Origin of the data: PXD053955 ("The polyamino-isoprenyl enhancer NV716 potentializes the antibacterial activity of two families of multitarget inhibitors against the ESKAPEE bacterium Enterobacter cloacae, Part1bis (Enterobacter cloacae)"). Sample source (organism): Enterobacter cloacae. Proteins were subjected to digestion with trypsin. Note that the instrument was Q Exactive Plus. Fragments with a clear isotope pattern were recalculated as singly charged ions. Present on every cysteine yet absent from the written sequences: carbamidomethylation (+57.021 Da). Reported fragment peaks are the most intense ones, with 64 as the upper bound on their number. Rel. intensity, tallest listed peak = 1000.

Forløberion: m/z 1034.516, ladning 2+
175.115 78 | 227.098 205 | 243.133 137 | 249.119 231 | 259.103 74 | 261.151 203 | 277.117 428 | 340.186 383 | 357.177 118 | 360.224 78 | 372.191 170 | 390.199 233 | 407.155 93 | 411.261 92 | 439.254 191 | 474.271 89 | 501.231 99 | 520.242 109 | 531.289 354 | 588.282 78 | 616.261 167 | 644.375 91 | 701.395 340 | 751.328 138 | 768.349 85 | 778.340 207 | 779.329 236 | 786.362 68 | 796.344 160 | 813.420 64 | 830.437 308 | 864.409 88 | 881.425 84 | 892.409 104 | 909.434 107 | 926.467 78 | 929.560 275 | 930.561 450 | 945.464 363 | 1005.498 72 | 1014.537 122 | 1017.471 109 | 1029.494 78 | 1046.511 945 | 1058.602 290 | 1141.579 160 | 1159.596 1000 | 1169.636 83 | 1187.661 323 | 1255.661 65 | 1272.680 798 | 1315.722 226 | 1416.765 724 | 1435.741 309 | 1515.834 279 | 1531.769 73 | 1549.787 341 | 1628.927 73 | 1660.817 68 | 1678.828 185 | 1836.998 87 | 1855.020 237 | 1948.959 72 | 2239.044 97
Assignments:
y3 +VNK: 360.224
y4 +N: 474.271
y5 +G: 531.289
y6 +L: 644.375
y7 +G: 701.395
y8 +E: 830.437
y9 +D: 945.464
y10 +T: 1046.511
y11 +L: 1159.596
y12 +L: 1272.680
y13 +Y: 1435.741
y14 +N: 1549.787
y15 +E: 1678.828
b2 +EF: 277.117
b3 +L: 390.199
b6 +ENY: 796.344
b7 +L: 909.434
y10-NH3: 1029.494
y11-H2O: 1141.579
y12-NH3: 1255.661
y14-H2O: 1531.769
y15-H2O: 1660.817
b3-H2O: 372.191
b4-H2O: 501.231
b5-NH3: 616.261
b6-H2O: 778.340
b6-NH3: 779.329
b7-NH3: 892.409
b8-NH3: 1005.498
internal LE: 243.133
internal LEN: 357.177
internal ENY: 407.155
internal LENY: 520.242
ID: EFLENYLLTDEGLGNVNK, 99%
Mods: none | Calculated mass: 2067.0161 Da | Bonds covered: 14 of 17 | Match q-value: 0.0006 | Protein's organism: Enterobacter cloacae | Order not shown by the fragments: E1-F2, V16-K18